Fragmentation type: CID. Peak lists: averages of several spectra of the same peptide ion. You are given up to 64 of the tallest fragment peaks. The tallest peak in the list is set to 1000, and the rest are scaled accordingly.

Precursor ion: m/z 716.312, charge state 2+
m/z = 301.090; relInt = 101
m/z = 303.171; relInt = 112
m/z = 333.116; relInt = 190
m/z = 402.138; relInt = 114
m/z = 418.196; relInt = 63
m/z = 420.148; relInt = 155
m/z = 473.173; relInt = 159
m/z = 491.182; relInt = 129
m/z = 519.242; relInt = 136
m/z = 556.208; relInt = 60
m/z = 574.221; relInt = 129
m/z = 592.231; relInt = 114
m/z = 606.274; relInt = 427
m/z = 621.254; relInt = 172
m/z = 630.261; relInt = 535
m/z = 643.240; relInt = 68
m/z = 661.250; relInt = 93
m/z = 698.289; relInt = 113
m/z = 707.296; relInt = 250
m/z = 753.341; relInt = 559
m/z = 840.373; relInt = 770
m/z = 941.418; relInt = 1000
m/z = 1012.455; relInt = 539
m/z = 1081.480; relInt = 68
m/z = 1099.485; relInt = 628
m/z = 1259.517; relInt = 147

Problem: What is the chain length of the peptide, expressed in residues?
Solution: Residue count: 14.

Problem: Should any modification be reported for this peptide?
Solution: Yes. Modification entry: carbamidomethylation on C3.

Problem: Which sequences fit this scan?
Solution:
#1 TAC(cam)SATSFSTDGAR, confident

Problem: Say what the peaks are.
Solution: 941.418: y9 | 840.373: y8 | 1099.485: y11 | 753.341: y7 | 1012.455: y10 | 630.261: y12++ | 606.274: y6 | 707.296: parent-H2O++ | 333.116: b3 | 621.254: y12-H2O++ | 473.173: b5-H2O | 420.148: b4 | 1259.517: y12 | 519.242: y5 | 491.182: b5 | 574.221: b6-H2O | 592.231: b6 | 402.138: b4-H2O | 303.171: y3 | 661.250: b7-H2O | 1081.480: y11-H2O | 418.196: y4

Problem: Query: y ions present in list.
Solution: y3, y4, y5, y6, y7, y8, y9, y10, y11 and y12.

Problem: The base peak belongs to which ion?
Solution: The ion at m/z 941.418 is y9, corresponding to the last 9 residues (TSFSTDGAR), charge 1+.